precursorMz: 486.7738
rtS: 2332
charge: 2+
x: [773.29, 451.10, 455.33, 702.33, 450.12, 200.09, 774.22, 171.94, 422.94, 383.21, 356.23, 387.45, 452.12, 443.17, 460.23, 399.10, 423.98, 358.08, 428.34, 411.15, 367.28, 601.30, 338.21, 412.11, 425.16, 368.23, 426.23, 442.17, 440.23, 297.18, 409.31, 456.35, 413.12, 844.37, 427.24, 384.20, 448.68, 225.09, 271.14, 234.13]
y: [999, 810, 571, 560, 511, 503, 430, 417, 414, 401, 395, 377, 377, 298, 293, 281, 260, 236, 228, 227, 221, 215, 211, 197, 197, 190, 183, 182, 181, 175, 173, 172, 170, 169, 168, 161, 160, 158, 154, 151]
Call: (cam)-AAATKPAASK
Posterior probability: 80%
Ion assignments: 171.94 a2; 200.09 b2; 234.13 y2; 271.14 b3; 358.08 y4-H2O; 387.45 y8^2; 422.94 y9^2; 601.30 y6; 702.33 y7; 773.29 y8; 774.22 y8 M+1; 844.37 y9

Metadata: Sample origin: Pseudomonas putida KT2440. Protein cleavage by trypsin. Note that the data were acquired on LTQ Orbitrap Velos with CID fragmentation. Fragment masses are of low resolution, good to about 0.5 m/z.